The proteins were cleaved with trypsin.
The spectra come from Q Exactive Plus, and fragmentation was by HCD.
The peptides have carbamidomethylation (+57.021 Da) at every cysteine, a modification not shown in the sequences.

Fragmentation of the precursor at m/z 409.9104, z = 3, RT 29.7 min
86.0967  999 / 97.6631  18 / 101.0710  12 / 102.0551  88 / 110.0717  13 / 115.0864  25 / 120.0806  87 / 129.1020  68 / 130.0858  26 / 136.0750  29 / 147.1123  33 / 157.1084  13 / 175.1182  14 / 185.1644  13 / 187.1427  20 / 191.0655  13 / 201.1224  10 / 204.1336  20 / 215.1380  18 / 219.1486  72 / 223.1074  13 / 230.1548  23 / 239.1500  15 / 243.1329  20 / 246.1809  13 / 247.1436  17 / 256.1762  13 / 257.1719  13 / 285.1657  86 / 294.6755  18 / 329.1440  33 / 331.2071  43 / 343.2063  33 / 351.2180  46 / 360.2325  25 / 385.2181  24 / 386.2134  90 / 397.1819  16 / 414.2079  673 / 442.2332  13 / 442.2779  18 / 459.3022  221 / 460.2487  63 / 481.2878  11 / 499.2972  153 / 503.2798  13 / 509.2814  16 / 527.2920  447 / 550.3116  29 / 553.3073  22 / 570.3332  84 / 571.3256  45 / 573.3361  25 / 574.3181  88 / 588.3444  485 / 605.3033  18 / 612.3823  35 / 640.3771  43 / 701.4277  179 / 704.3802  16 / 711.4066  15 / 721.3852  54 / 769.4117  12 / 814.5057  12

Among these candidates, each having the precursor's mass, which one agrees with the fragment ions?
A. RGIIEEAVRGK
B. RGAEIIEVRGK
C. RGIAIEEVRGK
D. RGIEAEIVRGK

Candidate B. Matched fragment ions of the b and y series: 7 for A, 15 for B, 11 for C and 10 for D.

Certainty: confident
Identified fragments:
| m/z | ion |
|---|---|
| 86.0967 | immonium L/I |
| 102.0551 | immonium E |
| 129.1020 | y1-18 |
| 130.0858 | y1-17 |
| 147.1123 | y1 |
| 204.1336 | y2 |
| 215.1380 | internal EI-28 |
| 230.1548 | y4^2 |
| 243.1329 | internal EI |
| 256.1762 | internal VR |
| 257.1719 | a3 |
| 285.1657 | b3 |
| 294.6755 | y5^2 |
| 343.2063 | y3-17 |
| 351.2180 | y6^2 |
| 360.2325 | y3 |
| 385.2181 | internal EVR |
| 386.2134 | a4 |
| 397.1819 | b4-17 |
| 414.2079 | b4 |
| 442.2779 | y4-17 |
| 459.3022 | y4 |
| 499.2972 | a5 |
| 509.2814 | b5-18 |
| 527.2920 | b5 |
| 570.3332 | y5-18 |
| 588.3444 | y5 |
| 612.3823 | a6 |
| 640.3771 | b6 |
| 701.4277 | y6 |
| 769.4117 | b7 |
| 814.5057 | y7 |